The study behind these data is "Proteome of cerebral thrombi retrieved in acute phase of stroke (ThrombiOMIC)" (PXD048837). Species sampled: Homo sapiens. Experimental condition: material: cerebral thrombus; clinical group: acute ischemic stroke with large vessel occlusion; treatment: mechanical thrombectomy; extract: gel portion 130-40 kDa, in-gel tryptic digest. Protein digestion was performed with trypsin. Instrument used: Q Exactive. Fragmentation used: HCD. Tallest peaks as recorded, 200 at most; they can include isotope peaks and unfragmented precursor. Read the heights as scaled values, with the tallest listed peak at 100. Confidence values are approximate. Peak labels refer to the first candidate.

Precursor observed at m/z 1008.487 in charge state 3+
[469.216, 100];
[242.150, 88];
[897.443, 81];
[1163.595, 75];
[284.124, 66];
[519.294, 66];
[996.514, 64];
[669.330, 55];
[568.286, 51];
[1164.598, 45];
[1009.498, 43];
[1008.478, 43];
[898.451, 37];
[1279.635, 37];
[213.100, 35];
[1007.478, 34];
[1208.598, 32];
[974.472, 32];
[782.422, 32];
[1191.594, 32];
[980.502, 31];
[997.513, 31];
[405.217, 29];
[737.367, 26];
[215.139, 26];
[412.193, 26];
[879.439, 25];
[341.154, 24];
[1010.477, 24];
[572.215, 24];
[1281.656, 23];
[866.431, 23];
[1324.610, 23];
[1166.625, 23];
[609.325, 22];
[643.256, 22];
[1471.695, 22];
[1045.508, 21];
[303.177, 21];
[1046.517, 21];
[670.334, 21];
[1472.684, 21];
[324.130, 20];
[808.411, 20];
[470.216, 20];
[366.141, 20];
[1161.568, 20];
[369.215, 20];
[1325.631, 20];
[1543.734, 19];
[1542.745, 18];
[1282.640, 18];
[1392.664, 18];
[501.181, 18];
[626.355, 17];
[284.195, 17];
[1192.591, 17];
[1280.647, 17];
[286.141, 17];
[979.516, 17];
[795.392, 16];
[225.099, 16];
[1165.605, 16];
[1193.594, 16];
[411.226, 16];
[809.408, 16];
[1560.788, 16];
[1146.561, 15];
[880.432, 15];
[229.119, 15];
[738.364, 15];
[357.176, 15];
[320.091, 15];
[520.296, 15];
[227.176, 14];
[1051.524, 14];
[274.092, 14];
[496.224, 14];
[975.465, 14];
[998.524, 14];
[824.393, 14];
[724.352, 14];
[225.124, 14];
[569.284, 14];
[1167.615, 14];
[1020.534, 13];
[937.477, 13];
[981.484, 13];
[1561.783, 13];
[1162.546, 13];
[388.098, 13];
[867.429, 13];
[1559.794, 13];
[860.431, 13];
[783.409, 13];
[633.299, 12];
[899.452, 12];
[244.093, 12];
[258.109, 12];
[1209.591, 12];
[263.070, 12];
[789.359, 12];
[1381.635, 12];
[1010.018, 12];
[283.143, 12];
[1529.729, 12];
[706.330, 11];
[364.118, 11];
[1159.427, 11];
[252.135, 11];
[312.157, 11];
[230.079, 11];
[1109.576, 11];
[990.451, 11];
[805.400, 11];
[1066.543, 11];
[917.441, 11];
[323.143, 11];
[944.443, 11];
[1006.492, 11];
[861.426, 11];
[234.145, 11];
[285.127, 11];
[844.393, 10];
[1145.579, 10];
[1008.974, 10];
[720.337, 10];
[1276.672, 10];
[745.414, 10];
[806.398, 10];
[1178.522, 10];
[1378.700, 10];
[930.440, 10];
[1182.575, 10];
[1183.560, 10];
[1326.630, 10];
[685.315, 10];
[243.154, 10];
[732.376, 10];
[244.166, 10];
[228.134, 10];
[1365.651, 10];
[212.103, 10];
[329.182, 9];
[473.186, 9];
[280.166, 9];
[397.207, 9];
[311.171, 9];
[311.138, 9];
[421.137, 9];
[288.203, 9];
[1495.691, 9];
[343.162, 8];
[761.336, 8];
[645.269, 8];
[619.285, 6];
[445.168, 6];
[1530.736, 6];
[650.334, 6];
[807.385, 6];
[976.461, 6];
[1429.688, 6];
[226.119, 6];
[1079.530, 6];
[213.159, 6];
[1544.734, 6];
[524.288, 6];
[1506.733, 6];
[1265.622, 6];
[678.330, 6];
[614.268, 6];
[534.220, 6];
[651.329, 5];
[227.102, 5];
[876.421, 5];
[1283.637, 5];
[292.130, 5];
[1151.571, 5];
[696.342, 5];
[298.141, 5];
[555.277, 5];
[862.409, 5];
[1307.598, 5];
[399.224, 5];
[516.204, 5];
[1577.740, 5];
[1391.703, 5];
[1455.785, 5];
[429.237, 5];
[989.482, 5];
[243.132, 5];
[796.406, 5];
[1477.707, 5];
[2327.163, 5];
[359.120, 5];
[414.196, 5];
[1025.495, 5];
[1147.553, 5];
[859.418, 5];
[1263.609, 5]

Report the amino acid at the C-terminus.
It is histidine (H).

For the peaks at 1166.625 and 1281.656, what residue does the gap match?
Observed difference: 115.031. Matching residue: aspartate (D). Residue mass: 115.027.

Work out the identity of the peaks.
213.100 y2+ | 341.154 y3+ | 412.193 y4+ | 469.216 y5+ | 568.286 y6+ | 669.330 y7+ | 782.422 y8+ | 897.443 y9+ | 996.514 y10+ | 1109.576 y11+ | 1166.625 y12+ | 1281.656 y13+ | 1529.729 y15+ | 879.439 y17++ | 242.150 b2+ | 405.217 b3+ | 737.367 b6+ | 824.393 b7+ | 937.477 b8+ | 1381.635 b13+ | 324.130 y3-NH3+ | 1263.609 y13-H2O+ | 706.330 y14-NH3++ | 225.124 b2-NH3+ | 720.337 b6-NH3+ | 1006.492 b9-H2O+ | 1477.707 b14-NH3+ | 1577.740 b15-H2O+ | 228.134 int. VGA | 286.141 int. DGL | 311.171 int. QSL-H2O | 320.091 int. M(ox)DG | 329.182 int. QSL | 357.176 int. QDL | 364.118 int. TM(ox)D | 414.196 int. GQDL | 421.137 int. TM(ox)DG | 429.237 int. VDLT | 243.154 b2+ isotope | 470.216 y5+ isotope | 569.284 y6+ isotope | 670.334 y7+ isotope | 898.451 y9+ isotope | 899.452 y9+ 2nd isotope | 997.513 y10+ isotope | 998.524 y10+ 2nd isotope | 1530.736 y15+ isotope

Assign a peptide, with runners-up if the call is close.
{"LQYFGQSLSGGQDLTM(ox)DGLVDLTVGAQGH": "firm"}

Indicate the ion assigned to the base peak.
What appears at m/z 469.216 is y5+, namely the last 5 residues (GAQGH), charge 1+.